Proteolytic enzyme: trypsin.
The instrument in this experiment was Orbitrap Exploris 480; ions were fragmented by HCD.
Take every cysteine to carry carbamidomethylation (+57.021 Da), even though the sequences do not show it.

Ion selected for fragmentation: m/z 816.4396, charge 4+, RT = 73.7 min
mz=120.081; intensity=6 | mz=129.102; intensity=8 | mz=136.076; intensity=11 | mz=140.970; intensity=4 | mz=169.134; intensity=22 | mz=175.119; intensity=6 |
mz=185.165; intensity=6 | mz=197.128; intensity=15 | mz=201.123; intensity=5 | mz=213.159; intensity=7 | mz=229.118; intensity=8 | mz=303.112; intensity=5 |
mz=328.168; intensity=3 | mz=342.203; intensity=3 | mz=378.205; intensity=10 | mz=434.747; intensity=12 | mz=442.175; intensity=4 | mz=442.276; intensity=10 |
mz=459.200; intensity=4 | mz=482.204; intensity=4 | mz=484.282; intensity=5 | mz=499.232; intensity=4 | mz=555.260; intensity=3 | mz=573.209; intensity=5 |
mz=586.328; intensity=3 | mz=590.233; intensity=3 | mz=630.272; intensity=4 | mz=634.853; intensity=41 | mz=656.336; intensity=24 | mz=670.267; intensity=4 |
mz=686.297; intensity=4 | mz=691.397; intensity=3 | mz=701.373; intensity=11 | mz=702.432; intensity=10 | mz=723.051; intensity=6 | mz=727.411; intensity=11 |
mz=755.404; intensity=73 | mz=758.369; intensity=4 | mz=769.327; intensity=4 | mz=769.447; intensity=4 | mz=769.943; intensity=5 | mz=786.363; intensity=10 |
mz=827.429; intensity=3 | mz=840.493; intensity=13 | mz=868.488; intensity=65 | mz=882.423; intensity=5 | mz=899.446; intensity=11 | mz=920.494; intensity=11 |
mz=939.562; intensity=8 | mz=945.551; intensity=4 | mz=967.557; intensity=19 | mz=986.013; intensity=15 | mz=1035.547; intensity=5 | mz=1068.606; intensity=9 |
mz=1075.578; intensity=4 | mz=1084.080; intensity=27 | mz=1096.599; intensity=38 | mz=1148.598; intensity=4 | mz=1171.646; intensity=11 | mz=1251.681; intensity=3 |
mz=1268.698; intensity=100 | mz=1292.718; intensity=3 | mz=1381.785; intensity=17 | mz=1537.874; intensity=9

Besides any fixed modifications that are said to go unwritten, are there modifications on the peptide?
No, there is none to report.

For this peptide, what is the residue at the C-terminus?
It is arginine (R).

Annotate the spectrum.
175.119 [y1 +R], 442.276 [y4 +PGL], 702.432 [y6 +FL], 945.551 [y8 +KD], 1171.646 [y10 +PE], 586.328 [y10++], 1268.698 [y11 +P], 634.853 [y11++], 1381.785 [y12 +I], 691.397 [y12++], 1537.874 [y14 +GV], 769.447 [y14++], 920.494 [y17++ +GNM], 986.013 [y18++ +M], 1035.547 [y19++ +V], 1084.080 [y20++ +P], 723.051 [y20+++], 1148.598 [y21++ +E], 656.336 [b6], 755.404 [b7 +V], 378.205 [b7++], 868.488 [b8 +I], 434.747 [b8++], 967.557 [b9 +V], 484.282 [b9++], 1096.599 [b10 +E], 1292.718 [b12 +PV], 1251.681 [y11-NH3], 727.411 [a7], 840.493 [a8], 939.562 [a9], 1068.606 [a10], 169.134 [int(PV-CO)], 185.165 [int(VI-CO)], 197.128 [int(PV)], 201.123 [int(VE-CO)], 213.159 [int(VI)], 229.118 [int(VE)], 303.112 [int(MGN)], 328.168 [int(PVM)], 342.203 [int(IVE)], 499.232 [int(PVMGN)], 630.272 [int(PVMGNM)], 120.081 [immonium F], 769.943 [y14++ iso1]

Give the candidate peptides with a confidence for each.
REEIAGVIVEPVMGNMGVIPPEKDFLPGLR, probability 99%

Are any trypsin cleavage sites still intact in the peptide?
The count is 2, after R1 and K23.

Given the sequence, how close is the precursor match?
Taking 816.4386 as the calculated m/z, the error equals +1.2 ppm.

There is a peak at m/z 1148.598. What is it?
m/z 1148.598 is assigned as y21++, that is, the last 21 residues (EPVMGNMGVIPPEKDFLPGLR), charge 2+.